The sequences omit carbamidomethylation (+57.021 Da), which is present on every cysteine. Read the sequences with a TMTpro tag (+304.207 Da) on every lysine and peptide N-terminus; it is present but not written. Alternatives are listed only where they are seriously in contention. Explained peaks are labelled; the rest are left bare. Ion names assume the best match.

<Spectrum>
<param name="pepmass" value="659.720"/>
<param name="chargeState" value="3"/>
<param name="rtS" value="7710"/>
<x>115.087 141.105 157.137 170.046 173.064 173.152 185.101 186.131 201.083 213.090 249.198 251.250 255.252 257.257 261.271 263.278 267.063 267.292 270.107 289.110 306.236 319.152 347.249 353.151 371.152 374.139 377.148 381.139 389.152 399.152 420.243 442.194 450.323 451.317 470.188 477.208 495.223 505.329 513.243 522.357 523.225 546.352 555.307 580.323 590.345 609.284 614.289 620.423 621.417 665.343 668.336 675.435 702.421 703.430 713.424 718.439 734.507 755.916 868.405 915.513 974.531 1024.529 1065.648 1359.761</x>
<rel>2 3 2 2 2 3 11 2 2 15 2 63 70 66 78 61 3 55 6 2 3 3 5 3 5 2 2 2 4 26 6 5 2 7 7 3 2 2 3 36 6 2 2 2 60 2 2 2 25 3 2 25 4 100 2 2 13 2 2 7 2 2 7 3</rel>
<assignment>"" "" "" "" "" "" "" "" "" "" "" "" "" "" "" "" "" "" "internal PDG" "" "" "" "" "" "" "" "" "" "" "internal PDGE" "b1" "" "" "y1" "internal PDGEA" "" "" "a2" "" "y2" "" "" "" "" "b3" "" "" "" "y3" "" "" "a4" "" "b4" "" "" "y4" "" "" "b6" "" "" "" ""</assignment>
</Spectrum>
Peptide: DLGIPDGEAALVAK, probability 99%
Mods: only the fixed ones | Molecular formula: C76[13C]14H151N17[15N]4O27 | Monoisotopic mass: 1976.1439 Da | Explained intensity: 37% | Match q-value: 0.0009 | Protein's organism: Cricetulus griseus | Stretches of unproven order: L2-G3, P5-D6, G7-A10

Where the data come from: Sample source (organism): Cricetulus griseus. Experimental condition: run type: fraction series; strain: CHO-K1 GS; material: cells; extract: tryptic peptides, high pH reversed-phase fraction; fraction: fraction 2. Digestion was done with trypsin. These spectra were measured on timsTOF Pro.